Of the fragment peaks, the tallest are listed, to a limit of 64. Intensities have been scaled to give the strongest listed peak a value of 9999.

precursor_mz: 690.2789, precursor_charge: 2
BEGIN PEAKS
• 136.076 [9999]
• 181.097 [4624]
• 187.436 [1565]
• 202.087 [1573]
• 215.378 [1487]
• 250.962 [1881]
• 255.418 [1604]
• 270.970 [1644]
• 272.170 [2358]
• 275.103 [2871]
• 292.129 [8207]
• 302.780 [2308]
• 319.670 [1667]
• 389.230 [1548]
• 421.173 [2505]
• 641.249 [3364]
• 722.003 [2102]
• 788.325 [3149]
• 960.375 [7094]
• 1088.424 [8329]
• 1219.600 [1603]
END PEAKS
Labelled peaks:
y_2 +PR: 272.17
y_3 +C(mmts): 421.17
y_5 +GY: 641.25
y_6 +F: 788.33
y_8 +GD: 960.38
y_9 +Q: 1088.42
b_2 +YQ: 292.13
b_2-NH3: 275.10
imm Y: 136.08
Proposed peptide: YQQGDFGYC(mmts)PR
Match probability: 0.99
Modifications: methylthio (MMTS) blocking on C9
Formula: C60H82N16O18S2
Error: -0.1 ppm
Matched intensity: 67%
Bonds covered: 6 of 10
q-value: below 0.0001
Protein's organism: Homo sapiens
Order taken from the database: Y1-Q2, G4-D5, G7-Y8, P10-R11

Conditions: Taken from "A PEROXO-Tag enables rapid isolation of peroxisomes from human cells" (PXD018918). Biological source: Homo sapiens. The study introduces a peroxisome-targeted 3XHA epitope tag (PEROXO-Tag) and an anti-HA immunoprecipitation workflow for rapid isolation of peroxisomes from HEK293T cells, characterised by proteomics. Recorded for this sample: strain: HEK293T; material: whole-cell lysate; extract: none (whole-cell digest); pool: Control-PEROXO and HA-PEROXO cells combined, high pH fractionated. Digestion of the proteins employed trypsin. The instrument in this experiment was Q Exactive HF-X.